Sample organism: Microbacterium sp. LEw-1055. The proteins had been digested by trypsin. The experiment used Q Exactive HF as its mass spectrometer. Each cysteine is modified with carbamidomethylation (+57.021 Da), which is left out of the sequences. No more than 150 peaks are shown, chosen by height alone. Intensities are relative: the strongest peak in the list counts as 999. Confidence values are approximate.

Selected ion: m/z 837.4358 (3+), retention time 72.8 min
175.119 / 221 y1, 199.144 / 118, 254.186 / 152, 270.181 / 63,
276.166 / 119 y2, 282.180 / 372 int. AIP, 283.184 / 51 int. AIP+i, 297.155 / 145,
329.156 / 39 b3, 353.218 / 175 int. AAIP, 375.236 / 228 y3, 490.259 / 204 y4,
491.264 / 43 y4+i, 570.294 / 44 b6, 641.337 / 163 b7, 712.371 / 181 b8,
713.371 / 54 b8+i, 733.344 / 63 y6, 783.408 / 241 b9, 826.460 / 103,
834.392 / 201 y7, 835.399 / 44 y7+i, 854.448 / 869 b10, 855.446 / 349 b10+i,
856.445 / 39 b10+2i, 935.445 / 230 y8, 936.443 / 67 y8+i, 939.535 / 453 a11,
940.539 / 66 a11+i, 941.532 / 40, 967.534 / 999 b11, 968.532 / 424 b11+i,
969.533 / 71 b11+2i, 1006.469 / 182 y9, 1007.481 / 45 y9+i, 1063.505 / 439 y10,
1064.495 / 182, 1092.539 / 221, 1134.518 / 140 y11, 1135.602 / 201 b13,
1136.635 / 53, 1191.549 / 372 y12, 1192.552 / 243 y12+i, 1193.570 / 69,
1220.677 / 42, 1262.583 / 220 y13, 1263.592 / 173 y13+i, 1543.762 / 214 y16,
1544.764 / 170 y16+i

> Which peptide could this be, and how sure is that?
RGDVAAAAAAIPAIAGAGATTQDDVTR (very strong, 99%)

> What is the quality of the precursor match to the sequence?
m/z calculated: 837.4368. Resulting error: -1.2 ppm.

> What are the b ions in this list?
b3, b6, b7, b8, b9, b10, b11 and b13.

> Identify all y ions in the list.
y1, y2, y3, y4, y6, y7, y8, y9, y10, y11, y12, y13 and y16.

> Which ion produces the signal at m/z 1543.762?
Ion y16 is the peak at m/z 1543.762: the last 16 residues (PAIAGAGATTQDDVTR), charge 1+.